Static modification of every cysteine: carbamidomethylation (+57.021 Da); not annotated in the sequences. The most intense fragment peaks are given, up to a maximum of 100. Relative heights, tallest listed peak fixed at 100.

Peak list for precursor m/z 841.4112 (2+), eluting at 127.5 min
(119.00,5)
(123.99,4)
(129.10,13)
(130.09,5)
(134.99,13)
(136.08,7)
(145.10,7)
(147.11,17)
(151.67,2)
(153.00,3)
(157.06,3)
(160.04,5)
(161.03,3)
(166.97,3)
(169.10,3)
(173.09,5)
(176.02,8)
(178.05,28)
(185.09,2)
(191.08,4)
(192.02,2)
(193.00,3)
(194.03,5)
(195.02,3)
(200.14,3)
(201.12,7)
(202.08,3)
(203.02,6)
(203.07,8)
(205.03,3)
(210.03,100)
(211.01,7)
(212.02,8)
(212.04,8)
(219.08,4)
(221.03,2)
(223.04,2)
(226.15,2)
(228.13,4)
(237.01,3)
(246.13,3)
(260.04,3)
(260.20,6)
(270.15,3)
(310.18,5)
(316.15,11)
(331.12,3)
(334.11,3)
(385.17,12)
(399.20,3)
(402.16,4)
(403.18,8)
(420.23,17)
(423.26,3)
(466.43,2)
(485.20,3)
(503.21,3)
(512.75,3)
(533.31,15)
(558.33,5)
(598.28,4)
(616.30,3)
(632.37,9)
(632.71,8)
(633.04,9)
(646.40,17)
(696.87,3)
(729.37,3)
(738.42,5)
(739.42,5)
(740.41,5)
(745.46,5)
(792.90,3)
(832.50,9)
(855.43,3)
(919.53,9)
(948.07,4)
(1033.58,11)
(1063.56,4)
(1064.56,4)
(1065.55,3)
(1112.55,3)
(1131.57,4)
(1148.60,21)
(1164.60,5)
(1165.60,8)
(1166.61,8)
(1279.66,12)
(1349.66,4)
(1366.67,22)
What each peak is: 147.11 = y1 +K; 260.20 = y2 +L; 420.23 = y3 +C; 533.31 = y4 +L; 646.40 = y5 +L; 745.46 = y6 +V; 832.50 = y7 +S; 919.53 = y8 +S; 1033.58 = y9 +N; 1148.60 = y10 +D; 1366.67 = y12 +SM; 203.07 = b2 +SD; 316.15 = b3 +I; 403.18 = b4 +S; 129.10 = y1-H2O; 130.09 = y1-NH3; 1131.57 = y10-NH3; 1349.66 = y12-NH3; 385.17 = b4-H2O; 334.11 = internal-SMD
Matches:
1. SDISMDNSSVLLCLK (0.99)
Precursor mass error: +0.9 ppm | Cleavages seen: 13 of 14 | Measured neutral mass: 1680.808 Da

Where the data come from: Digest: trypsin. MS used: Q Exactive.